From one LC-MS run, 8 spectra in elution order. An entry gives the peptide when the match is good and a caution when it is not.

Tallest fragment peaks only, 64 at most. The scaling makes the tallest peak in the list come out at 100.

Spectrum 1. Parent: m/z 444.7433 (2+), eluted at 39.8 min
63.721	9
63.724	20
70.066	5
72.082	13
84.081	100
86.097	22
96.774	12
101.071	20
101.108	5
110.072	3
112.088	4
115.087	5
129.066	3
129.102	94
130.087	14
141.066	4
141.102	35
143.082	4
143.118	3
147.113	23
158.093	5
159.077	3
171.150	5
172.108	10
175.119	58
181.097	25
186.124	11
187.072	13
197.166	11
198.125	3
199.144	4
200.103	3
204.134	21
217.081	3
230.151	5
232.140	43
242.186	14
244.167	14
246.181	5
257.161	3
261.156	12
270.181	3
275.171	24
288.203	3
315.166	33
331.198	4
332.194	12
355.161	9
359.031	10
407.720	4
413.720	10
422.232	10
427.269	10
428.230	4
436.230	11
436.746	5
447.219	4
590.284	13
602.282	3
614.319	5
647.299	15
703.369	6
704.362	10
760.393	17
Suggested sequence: KLAED(+57.02)AGK
Assignment confidence: likely
Observed mass: 887.472 Da
Peak labels:
63.721	9	?
63.724	20	?
70.066	5	?
72.082	13	?
84.081	100	imm. K-17
86.097	22	imm. L/I
96.774	12	?
101.071	20	?
101.108	5	a(1)
110.072	3	?
112.088	4	?
115.087	5	?
129.066	3	?
129.102	94	y(1)-18
130.087	14	y(1)-17
141.066	4	?
141.102	35	?
143.082	4	?
143.118	3	?
147.113	23	y(1)
158.093	5	?
159.077	3	?
171.150	5	?
172.108	10	?
175.119	58	?
181.097	25	?
186.124	11	y(2)-18
187.072	13	?
197.166	11	?
198.125	3	?
199.144	4	?
200.103	3	?
204.134	21	y(2)
217.081	3	?
230.151	5	?
232.140	43	?
242.186	14	b(2)
244.167	14	?
246.181	5	?
257.161	3	y(3)-18
261.156	12	?
270.181	3	?
275.171	24	y(3)
288.203	3	?
315.166	33	?
331.198	4	?
332.194	12	?
355.161	9	?
359.031	10	?
407.720	4	?
413.720	10	?
422.232	10	?
427.269	10	?
428.230	4	?
436.230	11	prec-17^2+
436.746	5	?
447.219	4	y(4)
590.284	13	?
602.282	3	?
614.319	5	b(5)
647.299	15	y(6)
703.369	6	?
704.362	10	?
760.393	17	?

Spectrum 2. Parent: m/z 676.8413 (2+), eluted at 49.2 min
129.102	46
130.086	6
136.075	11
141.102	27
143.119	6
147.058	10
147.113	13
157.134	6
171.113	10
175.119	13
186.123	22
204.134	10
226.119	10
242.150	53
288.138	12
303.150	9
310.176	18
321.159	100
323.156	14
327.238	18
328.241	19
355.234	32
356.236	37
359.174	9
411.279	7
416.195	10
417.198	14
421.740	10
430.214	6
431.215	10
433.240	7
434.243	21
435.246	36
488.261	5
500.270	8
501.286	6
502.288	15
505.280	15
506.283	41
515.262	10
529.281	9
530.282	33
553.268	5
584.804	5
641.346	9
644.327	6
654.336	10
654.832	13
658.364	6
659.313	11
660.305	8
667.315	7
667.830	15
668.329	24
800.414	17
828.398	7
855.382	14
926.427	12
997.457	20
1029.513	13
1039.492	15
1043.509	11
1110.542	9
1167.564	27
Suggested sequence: (+57.02)-KGLAASSQNEYK
Assignment confidence: likely
Could also be: K(+57.02)GLAASSQNEYK, long shot
Too few site-determining ions to place the modification firmly.
Observed mass: 1351.668 Da
Peak labels, assuming the first:
129.102	46	y(1)-18
130.086	6	y(1)-17
136.075	11	imm. Y
141.102	27	?
143.119	6	?
147.058	10	?
147.113	13	y(1)
157.134	6	?
171.113	10	?
175.119	13	?
186.123	22	b(1)
204.134	10	?
226.119	10	b(2)-17
242.150	53	internal-GLA
288.138	12	?
303.150	9	?
310.176	18	y(2)
321.159	100	?
323.156	14	?
327.238	18	?
328.241	19	?
355.234	32	?
356.236	37	?
359.174	9	?
411.279	7	?
416.195	10	?
417.198	14	?
421.740	10	?
430.214	6	?
431.215	10	?
433.240	7	?
434.243	21	?
435.246	36	?
488.261	5	?
500.270	8	?
501.286	6	?
502.288	15	?
505.280	15	?
506.283	41	?
515.262	10	?
529.281	9	?
530.282	33	?
553.268	5	?
584.804	5	?
641.346	9	?
644.327	6	?
654.336	10	?
654.832	13	?
658.364	6	?
659.313	11	?
660.305	8	?
667.315	7	?
667.830	15	?
668.329	24	prec-17^2+
800.414	17	?
828.398	7	?
855.382	14	y(7)
926.427	12	y(8)
997.457	20	y(9)
1029.513	13	?
1039.492	15	?
1043.509	11	b(10)
1110.542	9	y(10)
1167.564	27	y(11)

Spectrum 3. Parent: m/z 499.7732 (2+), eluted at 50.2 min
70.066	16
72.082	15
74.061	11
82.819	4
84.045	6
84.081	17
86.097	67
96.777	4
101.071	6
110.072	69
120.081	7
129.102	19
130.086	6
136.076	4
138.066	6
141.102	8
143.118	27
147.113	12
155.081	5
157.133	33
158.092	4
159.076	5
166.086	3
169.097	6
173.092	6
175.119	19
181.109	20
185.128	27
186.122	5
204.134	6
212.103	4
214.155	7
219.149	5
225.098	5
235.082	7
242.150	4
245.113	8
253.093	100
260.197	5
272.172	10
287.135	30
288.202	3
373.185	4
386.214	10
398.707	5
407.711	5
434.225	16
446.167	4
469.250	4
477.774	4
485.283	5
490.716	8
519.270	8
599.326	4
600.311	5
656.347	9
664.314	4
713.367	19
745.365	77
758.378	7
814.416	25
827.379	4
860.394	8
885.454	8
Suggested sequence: IATGGNVNPR
Assignment confidence: near certain
Cleavages seen: 9 of 9
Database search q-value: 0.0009
Observed mass: 997.532 Da
Order not fixed by the main ion series: none
Peak labels:
70.066	16	imm. P
72.082	15	imm. V
74.061	11	imm. T
82.819	4	?
84.045	6	?
84.081	17	?
86.097	67	imm. L/I
96.777	4	?
101.071	6	?
110.072	69	?
120.081	7	?
129.102	19	?
130.086	6	?
136.076	4	?
138.066	6	?
141.102	8	?
143.118	27	?
147.113	12	?
155.081	5	?
157.133	33	a(2)
158.092	4	y(1)-17
159.076	5	?
166.086	3	?
169.097	6	?
173.092	6	?
175.119	19	y(1)
181.109	20	?
185.128	27	b(2)
186.122	5	?
204.134	6	?
212.103	4	?
214.155	7	?
219.149	5	?
225.098	5	?
235.082	7	?
242.150	4	?
245.113	8	?
253.093	100	?
260.197	5	?
272.172	10	y(2)
287.135	30	internal-ATGG
288.202	3	?
373.185	4	?
386.214	10	y(3)
398.707	5	y(8)-18^2+
407.711	5	y(8)^2+
434.225	16	y(9)-18^2+
446.167	4	?
469.250	4	?
477.774	4	?
485.283	5	y(4)
490.716	8	?
519.270	8	?
599.326	4	y(5)
600.311	5	?
656.347	9	y(6)
664.314	4	?
713.367	19	y(7)
745.365	77	?
758.378	7	?
814.416	25	y(8)
827.379	4	?
860.394	8	?
885.454	8	y(9)

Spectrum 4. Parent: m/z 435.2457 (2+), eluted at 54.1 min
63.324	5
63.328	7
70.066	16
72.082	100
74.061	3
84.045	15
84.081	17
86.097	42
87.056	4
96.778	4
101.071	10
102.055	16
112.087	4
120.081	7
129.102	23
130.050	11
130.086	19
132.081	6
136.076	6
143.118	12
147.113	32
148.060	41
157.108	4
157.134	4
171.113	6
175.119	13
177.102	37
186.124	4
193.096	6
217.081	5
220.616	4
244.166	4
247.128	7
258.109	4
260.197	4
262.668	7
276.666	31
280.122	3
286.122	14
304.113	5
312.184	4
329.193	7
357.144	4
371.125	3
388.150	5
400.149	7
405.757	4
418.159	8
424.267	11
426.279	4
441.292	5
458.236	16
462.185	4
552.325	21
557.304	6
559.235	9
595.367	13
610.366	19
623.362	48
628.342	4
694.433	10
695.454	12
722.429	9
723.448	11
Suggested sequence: unknown
Observed mass: 868.477 Da

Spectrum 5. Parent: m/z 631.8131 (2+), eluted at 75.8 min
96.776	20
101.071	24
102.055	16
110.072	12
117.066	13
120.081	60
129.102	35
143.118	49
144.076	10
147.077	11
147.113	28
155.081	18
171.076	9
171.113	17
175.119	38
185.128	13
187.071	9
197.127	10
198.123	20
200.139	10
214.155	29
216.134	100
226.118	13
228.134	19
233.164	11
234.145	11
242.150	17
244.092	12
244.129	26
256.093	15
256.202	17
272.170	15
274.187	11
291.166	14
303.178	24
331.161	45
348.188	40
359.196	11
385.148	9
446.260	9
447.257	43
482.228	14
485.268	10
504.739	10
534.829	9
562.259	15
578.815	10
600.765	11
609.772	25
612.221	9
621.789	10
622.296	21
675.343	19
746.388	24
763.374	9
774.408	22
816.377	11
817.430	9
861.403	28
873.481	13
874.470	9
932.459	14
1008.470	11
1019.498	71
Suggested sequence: (+57.02)-SVSDATAQAIDK
Assignment confidence: long shot
Observed mass: 1261.612 Da
Peak labels:
96.776	20	?
101.071	24	imm. Q
102.055	16	?
110.072	12	?
117.066	13	a(1)
120.081	60	?
129.102	35	y(1)-18
143.118	49	?
144.076	10	?
147.077	11	?
147.113	28	y(1)
155.081	18	?
171.076	9	?
171.113	17	?
175.119	38	?
185.128	13	?
187.071	9	?
197.127	10	?
198.123	20	?
200.139	10	?
214.155	29	?
216.134	100	a(2)
226.118	13	b(2)-18
228.134	19	?
233.164	11	?
234.145	11	?
242.150	17	?
244.092	12	?
244.129	26	b(2)
256.093	15	?
256.202	17	?
272.170	15	?
274.187	11	?
291.166	14	?
303.178	24	?
331.161	45	b(3)
348.188	40	?
359.196	11	?
385.148	9	?
446.260	9	y(4)
447.257	43	?
482.228	14	?
485.268	10	?
504.739	10	?
534.829	9	?
562.259	15	?
578.815	10	?
600.765	11	?
609.772	25	?
612.221	9	?
621.789	10	?
622.296	21	?
675.343	19	?
746.388	24	?
763.374	9	?
774.408	22	?
816.377	11	?
817.430	9	?
861.403	28	?
873.481	13	?
874.470	9	?
932.459	14	y(9)
1008.470	11	?
1019.498	71	y(10)

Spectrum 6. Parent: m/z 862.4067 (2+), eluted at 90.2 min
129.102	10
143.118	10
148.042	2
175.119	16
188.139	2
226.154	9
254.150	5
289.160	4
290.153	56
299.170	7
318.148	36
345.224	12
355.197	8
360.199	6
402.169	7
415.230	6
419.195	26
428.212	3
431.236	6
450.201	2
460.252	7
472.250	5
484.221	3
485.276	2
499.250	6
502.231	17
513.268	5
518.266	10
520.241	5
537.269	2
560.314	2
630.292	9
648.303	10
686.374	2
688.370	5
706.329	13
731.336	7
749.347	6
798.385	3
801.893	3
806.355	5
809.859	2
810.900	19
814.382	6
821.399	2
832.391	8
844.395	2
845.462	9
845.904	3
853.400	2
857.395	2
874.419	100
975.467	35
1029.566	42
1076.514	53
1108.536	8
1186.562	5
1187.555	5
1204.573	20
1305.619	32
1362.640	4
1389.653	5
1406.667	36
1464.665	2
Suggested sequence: (+57.02)-M(+15.99)LTTQTTPAGMSAANR
Assignment confidence: toss-up
Observed mass: 1722.799 Da
Peak labels:
129.102	10	?
143.118	10	?
148.042	2	?
175.119	16	y(1)
188.139	2	?
226.154	9	?
254.150	5	b(2)-64
289.160	4	y(2)
290.153	56	a(2)
299.170	7	?
318.148	36	b(2)
345.224	12	?
355.197	8	b(3)-64
360.199	6	y(3)
402.169	7	?
415.230	6	?
419.195	26	b(3)
428.212	3	internal-QTTP
431.236	6	y(4)
450.201	2	?
460.252	7	?
472.250	5	?
484.221	3	?
485.276	2	?
499.250	6	?
502.231	17	b(4)-18
513.268	5	?
518.266	10	y(5)
520.241	5	b(4)
537.269	2	?
560.314	2	?
630.292	9	b(5)-18
648.303	10	b(5)
686.374	2	?
688.370	5	?
706.329	13	y(7)
731.336	7	b(6)-18
749.347	6	b(6)
798.385	3	?
801.893	3	?
806.355	5	?
809.859	2	?
810.900	19	?
814.382	6	?
821.399	2	?
832.391	8	b(7)-18
844.395	2	?
845.462	9	?
845.904	3	?
853.400	2	prec-18^2+
857.395	2	y(9)-17
874.419	100	y(9)
975.467	35	y(10)
1029.566	42	?
1076.514	53	y(11)
1108.536	8	?
1186.562	5	y(12)-18
1187.555	5	y(12)-17
1204.573	20	y(12)
1305.619	32	y(13)
1362.640	4	?
1389.653	5	y(14)-17
1406.667	36	y(14)
1464.665	2	?

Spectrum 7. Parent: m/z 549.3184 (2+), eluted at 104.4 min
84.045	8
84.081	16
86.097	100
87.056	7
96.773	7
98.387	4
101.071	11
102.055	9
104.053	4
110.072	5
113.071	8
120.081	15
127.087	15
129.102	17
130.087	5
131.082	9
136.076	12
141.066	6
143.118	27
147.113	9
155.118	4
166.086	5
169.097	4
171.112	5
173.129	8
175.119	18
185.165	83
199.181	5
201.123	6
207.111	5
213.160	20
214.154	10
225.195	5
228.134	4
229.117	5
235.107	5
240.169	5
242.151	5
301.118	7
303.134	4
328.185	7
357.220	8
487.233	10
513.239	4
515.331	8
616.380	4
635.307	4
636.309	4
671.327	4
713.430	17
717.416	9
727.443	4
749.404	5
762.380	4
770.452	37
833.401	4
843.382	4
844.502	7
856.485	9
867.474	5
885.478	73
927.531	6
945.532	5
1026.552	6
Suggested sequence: (+57.02)-LAETIQPLR
Assignment confidence: long shot
Observed mass: 1096.622 Da
Peak labels:
84.045	8	imm. E-18
84.081	16	?
86.097	100	imm. L/I
87.056	7	?
96.773	7	?
98.387	4	?
101.071	11	imm. Q
102.055	9	imm. E
104.053	4	?
110.072	5	?
113.071	8	?
120.081	15	?
127.087	15	?
129.102	17	?
130.087	5	?
131.082	9	?
136.076	12	?
141.066	6	?
143.118	27	a(1)
147.113	9	?
155.118	4	?
166.086	5	?
169.097	4	?
171.112	5	b(1)
173.129	8	?
175.119	18	y(1)
185.165	83	?
199.181	5	?
201.123	6	?
207.111	5	?
213.160	20	?
214.154	10	a(2)
225.195	5	?
228.134	4	?
229.117	5	?
235.107	5	?
240.169	5	?
242.151	5	b(2)
301.118	7	?
303.134	4	?
328.185	7	?
357.220	8	?
487.233	10	?
513.239	4	?
515.331	8	?
616.380	4	?
635.307	4	?
636.309	4	?
671.327	4	?
713.430	17	?
717.416	9	?
727.443	4	y(6)
749.404	5	?
762.380	4	?
770.452	37	?
833.401	4	?
843.382	4	?
844.502	7	?
856.485	9	y(7)
867.474	5	?
885.478	73	?
927.531	6	y(8)
945.532	5	?
1026.552	6	?

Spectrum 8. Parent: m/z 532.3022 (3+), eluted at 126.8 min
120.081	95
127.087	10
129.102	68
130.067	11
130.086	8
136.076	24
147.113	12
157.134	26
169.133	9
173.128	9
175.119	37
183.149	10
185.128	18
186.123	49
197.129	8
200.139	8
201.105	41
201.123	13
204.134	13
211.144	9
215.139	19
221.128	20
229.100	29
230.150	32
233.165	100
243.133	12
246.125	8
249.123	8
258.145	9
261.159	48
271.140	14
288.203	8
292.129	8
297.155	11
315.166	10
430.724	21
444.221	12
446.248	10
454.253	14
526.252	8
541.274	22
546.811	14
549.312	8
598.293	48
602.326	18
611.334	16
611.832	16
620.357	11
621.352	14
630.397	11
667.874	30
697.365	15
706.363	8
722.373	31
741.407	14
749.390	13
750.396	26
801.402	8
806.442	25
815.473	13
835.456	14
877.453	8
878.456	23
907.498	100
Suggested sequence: IFIEGKPLVGPGPDR
Assignment confidence: near certain
Cleavages seen: 10 of 14
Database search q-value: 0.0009
Observed mass: 1593.885 Da
Order not fixed by the main ion series: G5-K6, P7-L8, G12-D14
Peak labels:
120.081	95	imm. F
127.087	10	?
129.102	68	?
130.067	11	?
130.086	8	?
136.076	24	?
147.113	12	?
157.134	26	?
169.133	9	?
173.128	9	?
175.119	37	y(1)
183.149	10	internal-PL-28
185.128	18	?
186.123	49	internal-GK
197.129	8	?
200.139	8	?
201.105	41	?
201.123	13	?
204.134	13	?
211.144	9	internal-PL
215.139	19	internal-IE-28
221.128	20	?
229.100	29	?
230.150	32	?
233.165	100	a(2)
243.133	12	internal-IE
246.125	8	?
249.123	8	?
258.145	9	?
261.159	48	b(2)
271.140	14	y(5)^2+
288.203	8	?
292.129	8	?
297.155	11	internal-EGK-18
315.166	10	internal-EGK
430.724	21	?
444.221	12	y(4)
446.248	10	?
454.253	14	y(9)^2+
526.252	8	?
541.274	22	y(5)
546.811	14	y(11)^2+
549.312	8	?
598.293	48	y(6)
602.326	18	y(12)-18^2+
611.334	16	y(12)^2+
611.832	16	y(12)^2+ M+1
620.357	11	?
621.352	14	?
630.397	11	?
667.874	30	y(13)^2+
697.365	15	y(7)
706.363	8	?
722.373	31	?
741.407	14	y(14)^2+
749.390	13	?
750.396	26	?
801.402	8	?
806.442	25	?
815.473	13	?
835.456	14	?
877.453	8	?
878.456	23	?
907.498	100	y(9)

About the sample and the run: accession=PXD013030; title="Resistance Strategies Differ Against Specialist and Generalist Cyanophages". Experimental condition: organism: Synechococcus; treatment: cyanophage infection. Protease for the digest: trypsin. How were the spectra acquired? On Q Exactive, using HCD.